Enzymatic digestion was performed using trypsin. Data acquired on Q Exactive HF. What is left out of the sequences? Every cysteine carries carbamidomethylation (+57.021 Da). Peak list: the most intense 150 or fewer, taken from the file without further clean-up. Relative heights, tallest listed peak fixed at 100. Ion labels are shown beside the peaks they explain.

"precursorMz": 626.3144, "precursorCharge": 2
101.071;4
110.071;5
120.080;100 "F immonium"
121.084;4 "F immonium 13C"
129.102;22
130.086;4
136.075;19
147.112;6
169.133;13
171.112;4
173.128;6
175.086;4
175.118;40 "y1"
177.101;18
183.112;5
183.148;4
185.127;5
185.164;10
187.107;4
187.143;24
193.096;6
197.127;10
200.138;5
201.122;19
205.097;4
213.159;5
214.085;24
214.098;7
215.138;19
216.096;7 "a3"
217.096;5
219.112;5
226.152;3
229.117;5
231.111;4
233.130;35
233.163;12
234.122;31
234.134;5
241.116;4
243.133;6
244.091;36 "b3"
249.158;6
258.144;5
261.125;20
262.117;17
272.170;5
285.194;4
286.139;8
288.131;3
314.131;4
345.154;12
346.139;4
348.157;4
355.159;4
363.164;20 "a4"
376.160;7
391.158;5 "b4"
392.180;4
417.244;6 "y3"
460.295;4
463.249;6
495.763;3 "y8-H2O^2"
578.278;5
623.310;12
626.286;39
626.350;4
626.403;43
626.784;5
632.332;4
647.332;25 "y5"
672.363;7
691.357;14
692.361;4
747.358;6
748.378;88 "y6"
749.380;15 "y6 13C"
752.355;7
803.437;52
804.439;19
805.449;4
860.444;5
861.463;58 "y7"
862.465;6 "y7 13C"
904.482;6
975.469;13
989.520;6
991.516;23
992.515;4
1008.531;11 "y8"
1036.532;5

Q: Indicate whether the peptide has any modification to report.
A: No modifications to list.

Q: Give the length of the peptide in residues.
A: The peptide is 11 residues long.

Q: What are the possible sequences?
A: GDAFITTEIER (prob. 99%)
Another precursor seems to contribute: NFNALLDNTTK [z=2] - 147.112: y1 | 262.117: b2 | 376.160: b3 | 463.249: y4 | 578.278: y5 | 691.357: y6 | 804.439: y7 | 989.520: y9